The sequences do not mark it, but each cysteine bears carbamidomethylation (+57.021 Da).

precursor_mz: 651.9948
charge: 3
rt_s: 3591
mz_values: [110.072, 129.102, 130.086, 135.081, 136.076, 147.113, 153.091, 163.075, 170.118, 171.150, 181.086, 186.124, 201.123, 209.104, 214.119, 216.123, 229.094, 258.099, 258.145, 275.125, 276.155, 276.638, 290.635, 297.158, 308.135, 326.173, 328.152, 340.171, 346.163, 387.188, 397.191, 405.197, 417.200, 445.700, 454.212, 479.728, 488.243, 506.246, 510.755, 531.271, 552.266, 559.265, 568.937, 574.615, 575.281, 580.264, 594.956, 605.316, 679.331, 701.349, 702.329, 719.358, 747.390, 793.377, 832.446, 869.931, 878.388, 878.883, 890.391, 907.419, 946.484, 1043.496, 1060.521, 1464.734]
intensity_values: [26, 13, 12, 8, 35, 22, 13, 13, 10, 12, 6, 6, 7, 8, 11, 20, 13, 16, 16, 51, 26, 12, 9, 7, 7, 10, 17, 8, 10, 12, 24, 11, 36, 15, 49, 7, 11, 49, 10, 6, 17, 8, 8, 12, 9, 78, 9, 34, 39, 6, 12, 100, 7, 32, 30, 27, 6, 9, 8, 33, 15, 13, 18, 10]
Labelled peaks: 147.113 (y1+ +K); 276.155 (y2+ +E); 405.197 (y3+ +E); 506.246 (y4+ +T); 605.316 (y5+ +V); 719.358 (y6+ +N); 832.446 (y7+ +L); 946.484 (y8+ +N); 1060.521 (y9+ +N); 1464.734 (y13+); 869.931 (y15++ +HH); 129.102 (y1-H2O+); 130.086 (y1-NH3+); 258.145 (y2-H2O+); 387.188 (y3-H2O+); 701.349 (y6-H2O+); 702.329 (y6-NH3+); 1043.496 (y9-NH3+); 186.124 (internal-VN-CO); 201.123 (internal-VT); 209.104 (internal-HA); 214.119 (internal-VN); 229.094 (internal-NN); 275.125 (internal-HH); 346.163 (internal-HHA); 417.200 (internal-HHAA); 110.072 (imm H); 136.076 (imm Y)
Sequence: SKHHAAYVNNLNVTEEK (probable, 90%)
Calculated monoisotopic mass: 1952.9704 Da | Precursor error: -4.0 ppm | Matched intensity: 53% | Source protein: Superoxide dismutase [Mn], mitochondrial (SOD2, P04179) | Residues: 52-68 | Measured neutral mass: 1952.963 Da

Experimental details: Organism(s): Homo sapiens. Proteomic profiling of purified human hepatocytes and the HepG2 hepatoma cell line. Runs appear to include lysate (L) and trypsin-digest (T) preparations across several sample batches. Conditions of this sample: method: Q Exactive, LC-MS/MS. MS2 fragmentation method: HCD.